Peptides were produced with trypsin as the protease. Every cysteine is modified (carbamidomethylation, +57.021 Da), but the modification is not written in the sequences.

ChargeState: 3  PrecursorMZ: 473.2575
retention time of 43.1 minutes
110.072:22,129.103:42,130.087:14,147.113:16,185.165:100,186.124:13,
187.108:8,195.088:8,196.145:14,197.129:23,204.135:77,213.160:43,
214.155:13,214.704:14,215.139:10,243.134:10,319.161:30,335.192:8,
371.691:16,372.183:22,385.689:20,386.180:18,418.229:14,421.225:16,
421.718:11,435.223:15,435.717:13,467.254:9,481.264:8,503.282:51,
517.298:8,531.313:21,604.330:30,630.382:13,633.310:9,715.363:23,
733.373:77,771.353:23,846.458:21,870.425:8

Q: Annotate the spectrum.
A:
204.14: y_2
129.10: y_1-H2O
319.16: y_3
771.35: b_7-NH3
110.07: H immonium
531.31: y_5
385.69: b_7-H2O²⁺
386.18: b_7-NH3²⁺
147.11: y_1
435.22: b_8-H2O²⁺
130.09: y_1-NH3
418.23: y_4
186.12: y_2-H2O
214.16: a_2
630.38: y_6
435.72: b_8-NH3²⁺
633.31: b_6-H2O
467.25: p-H2O³⁺
481.26: y_9²⁺
870.43: b_8-NH3
187.11: y_2-NH3

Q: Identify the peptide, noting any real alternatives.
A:
  QLTNHGHVLVDGK [almost certain, 99%]

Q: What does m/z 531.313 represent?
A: Peak at m/z 531.313, assigned y_5: the last 5 residues (LVDGK), charge 1+.

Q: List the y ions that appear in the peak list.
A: y1, y2, y3, y4, y5, y6 and y9.

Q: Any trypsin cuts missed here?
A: There are none.

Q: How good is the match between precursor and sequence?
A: +2.3 ppm, based on a calculated m/z of 473.2564.